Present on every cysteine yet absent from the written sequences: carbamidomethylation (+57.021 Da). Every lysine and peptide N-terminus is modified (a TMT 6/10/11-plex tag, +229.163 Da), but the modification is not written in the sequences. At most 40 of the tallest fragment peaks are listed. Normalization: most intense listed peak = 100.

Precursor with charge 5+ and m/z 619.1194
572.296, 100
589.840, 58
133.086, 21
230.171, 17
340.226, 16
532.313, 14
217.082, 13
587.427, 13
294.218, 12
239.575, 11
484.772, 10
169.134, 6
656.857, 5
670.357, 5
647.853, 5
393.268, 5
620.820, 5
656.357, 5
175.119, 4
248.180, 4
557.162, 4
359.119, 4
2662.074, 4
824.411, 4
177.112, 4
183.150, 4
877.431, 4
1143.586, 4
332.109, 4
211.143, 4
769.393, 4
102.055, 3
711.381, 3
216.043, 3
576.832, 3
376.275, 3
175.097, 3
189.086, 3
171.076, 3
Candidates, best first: {"KPTY[+79.9663]DPVSEDQDPLSSDFKR": "very strong"}
PTMs: phosphorylation on Y4
Elemental formula: C125[13C]12H215N29[15N]3O46P
Theoretical neutral mass: 3090.5519 Da
Protein: Activated CDC42 kinase 1 (TNK2, Q07912)
Protein's organism: Homo sapiens
Peak annotations:
572.296, 100 b5^2
589.840, 58 y8^2
133.086, 21 none
230.171, 17 cleaved tag
340.226, 16 y3^2
532.313, 14 y7-H2O^2
217.082, 13 internal-SE
587.427, 13 b1
294.218, 12 b1^2
239.575, 11 none
484.772, 10 y6^2
169.134, 6 none
656.857, 5 none
670.357, 5 b7^2
647.853, 5 none
393.268, 5 b3^2
620.820, 5 b6^2
656.357, 5 none
175.119, 4 y1
248.180, 4 none
557.162, 4 internal-PTY[+79.9663]D
359.119, 4 internal-DQD
2662.074, 4 none
824.411, 4 y12-H2O^2
177.112, 4 none
183.150, 4 internal-PL-CO
877.431, 4 none
1143.586, 4 b5
332.109, 4 internal-SED
211.143, 4 internal-PL
769.393, 4 b9-H2O^2
102.055, 3 E immonium
711.381, 3 y10^2
216.043, 3 Y(ph) immonium
576.832, 3 none
376.275, 3 none
175.097, 3 none
189.086, 3 internal-SE-CO
171.076, 3 none

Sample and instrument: Species of origin: Homo sapiens. Tryptic digestion, phosphotyrosine immunoprecipitation followed by IMAC enrichment; label-free LC-MS/MS on a Q Exactive. Sample details: material: epithelial cells; health: HER2-positive breast cancer; extract: phosphotyrosine immunoprecipitation and IMAC phosphopeptide enrichment. Enzyme: trypsin. The fragmentation method was HCD, and the measurements were made on Q Exactive.